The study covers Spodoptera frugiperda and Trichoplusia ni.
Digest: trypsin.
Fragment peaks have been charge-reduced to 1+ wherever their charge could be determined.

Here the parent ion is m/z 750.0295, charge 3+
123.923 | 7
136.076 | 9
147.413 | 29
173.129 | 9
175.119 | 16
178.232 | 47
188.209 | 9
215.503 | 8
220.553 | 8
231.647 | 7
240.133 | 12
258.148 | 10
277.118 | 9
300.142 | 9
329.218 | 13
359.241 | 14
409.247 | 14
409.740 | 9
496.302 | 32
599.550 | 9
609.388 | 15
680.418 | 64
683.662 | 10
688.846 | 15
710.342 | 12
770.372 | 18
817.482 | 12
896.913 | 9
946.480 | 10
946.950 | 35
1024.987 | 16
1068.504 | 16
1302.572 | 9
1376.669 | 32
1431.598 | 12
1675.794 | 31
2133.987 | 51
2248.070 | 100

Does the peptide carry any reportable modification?
No.

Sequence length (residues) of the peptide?
Its length is 20 residues.

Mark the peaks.
175.119 (y1) | 359.241 (y3) | 496.302 (y4) | 609.388 (y5) | 680.418 (y6) | 817.482 (y7) | 409.247 (y7^2) | 1675.794 (y14) | 258.148 (b3) | 710.342 (b7) | 1302.572 (b12) | 1431.598 (b13) | 240.133 (b3-H2O) | 173.129 (a2) | 2248.070 (parent) | 136.076 (imm. Y)

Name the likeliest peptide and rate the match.
1. LSGVTDHYAQDDEHALHLAR - 98%

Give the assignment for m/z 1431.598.
You are looking at b13 at m/z 1431.598, which corresponds to the first 13 residues (LSGVTDHYAQDDE), charge 1+.

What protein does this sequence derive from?
Probable methylcrotonoyl-CoA carboxylase beta chain, mitochondrial (LOC113505602, A0A7E5WV76, Trichoplusia ni), residues 259 to 278.

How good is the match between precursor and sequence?
Using the theoretical m/z of 750.0296, one obtains an error of -0.1 ppm.

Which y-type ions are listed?
y1, y3, y4, y5, y6, y7 and y14.